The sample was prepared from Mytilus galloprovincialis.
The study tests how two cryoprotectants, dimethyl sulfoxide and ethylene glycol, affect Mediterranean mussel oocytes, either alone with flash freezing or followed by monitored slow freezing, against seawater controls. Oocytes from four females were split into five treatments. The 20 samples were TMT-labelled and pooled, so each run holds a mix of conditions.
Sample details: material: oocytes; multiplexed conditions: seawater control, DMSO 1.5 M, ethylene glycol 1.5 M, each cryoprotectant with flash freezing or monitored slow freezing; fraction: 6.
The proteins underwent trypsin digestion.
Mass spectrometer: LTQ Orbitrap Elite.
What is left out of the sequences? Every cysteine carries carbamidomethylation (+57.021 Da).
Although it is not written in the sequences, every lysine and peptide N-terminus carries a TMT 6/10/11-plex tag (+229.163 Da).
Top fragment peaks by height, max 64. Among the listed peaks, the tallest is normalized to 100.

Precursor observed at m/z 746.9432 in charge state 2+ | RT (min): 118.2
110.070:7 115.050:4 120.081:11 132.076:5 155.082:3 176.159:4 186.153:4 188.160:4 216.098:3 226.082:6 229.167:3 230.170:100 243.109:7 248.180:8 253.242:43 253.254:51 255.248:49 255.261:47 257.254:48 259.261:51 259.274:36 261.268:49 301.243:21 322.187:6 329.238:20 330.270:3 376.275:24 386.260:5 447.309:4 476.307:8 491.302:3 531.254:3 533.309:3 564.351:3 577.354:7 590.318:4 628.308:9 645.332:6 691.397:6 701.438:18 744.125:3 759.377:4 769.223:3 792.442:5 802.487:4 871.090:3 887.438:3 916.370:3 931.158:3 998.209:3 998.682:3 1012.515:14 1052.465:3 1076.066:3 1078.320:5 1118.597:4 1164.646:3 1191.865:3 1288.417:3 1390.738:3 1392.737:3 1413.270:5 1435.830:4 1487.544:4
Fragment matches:
- y1 +K, 376.28
- y2 +D, 491.30
- y4 +PL, 701.44
- y5 +T, 802.49
- y8 +FTN, 1164.65
- b1 +V, 329.24
- b2 +F, 476.31
- b3 +T, 577.35
- b4 +N, 691.40
- b5 +T, 792.44
- a1, 301.24
- Imm-F, 120.08
- tag ion, 230.17
Best candidate: VFTNTPLDK, probability 0.99
Mods: only the fixed ones
Calculated mass: 1491.8703 Da
Precursor mass error: +1.1 ppm
Share of listed intensity explained: 29%
Cleavages seen: 7 of 8
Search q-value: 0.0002
Protein match: Prenylcysteine oxidase / farnesylcysteine lyase (MGAL_10B029304, A0A8B6ET55)
Taxon: Mytilus galloprovincialis
Precursor neutral mass: 1491.872 Da
Residues whose order the peaks leave open: P6-L7